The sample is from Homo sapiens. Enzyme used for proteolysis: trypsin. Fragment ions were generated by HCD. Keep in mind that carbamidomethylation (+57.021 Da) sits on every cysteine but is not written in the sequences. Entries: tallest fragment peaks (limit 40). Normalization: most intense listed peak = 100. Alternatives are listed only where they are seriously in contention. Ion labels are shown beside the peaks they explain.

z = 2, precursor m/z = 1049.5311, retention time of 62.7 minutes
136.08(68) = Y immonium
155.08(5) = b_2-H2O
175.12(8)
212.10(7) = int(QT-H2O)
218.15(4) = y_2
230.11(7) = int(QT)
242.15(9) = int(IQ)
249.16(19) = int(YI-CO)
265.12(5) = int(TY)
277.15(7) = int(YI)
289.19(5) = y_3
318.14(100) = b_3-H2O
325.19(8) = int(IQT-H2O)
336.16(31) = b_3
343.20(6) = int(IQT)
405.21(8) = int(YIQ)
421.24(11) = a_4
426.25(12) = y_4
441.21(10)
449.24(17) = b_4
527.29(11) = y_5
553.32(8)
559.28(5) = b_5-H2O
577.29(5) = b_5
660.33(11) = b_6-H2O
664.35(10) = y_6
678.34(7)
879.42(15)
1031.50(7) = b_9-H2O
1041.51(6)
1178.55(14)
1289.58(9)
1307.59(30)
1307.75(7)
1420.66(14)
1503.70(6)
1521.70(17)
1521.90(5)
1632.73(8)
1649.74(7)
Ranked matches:
1. ATYIQTIEEGINTHTHAAK [0.99]
Formula: C91H144N26O31; Bonds covered: 8 of 18; Protein match: Supervillin (SVIL, O95425); Protein's organism: Homo sapiens; Observed mass: 2097.048 Da; Residues whose order the peaks leave open: A1-Y3, T6-T13, A18-K19